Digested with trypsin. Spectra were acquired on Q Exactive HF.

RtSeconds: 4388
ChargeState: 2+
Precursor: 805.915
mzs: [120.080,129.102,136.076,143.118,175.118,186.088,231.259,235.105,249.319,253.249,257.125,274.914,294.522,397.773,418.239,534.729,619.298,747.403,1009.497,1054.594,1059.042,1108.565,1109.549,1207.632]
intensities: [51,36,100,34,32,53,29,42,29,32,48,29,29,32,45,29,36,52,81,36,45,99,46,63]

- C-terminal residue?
  Residue: arginine (R).

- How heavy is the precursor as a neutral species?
  1609.815 Da, which is the difference m/z − 1.00728 multiplied by 2.

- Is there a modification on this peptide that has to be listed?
  No reportable modification.

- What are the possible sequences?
    GQAFVVFDTVEAATR	0.99

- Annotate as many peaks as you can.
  [(120.080, "imm F"), (175.118, "y1"), (186.088, "b2"), (257.125, "b3"), (418.239, "y4"), (747.403, "y7"), (1009.497, "y9"), (1108.565, "y10"), (1207.632, "y11")]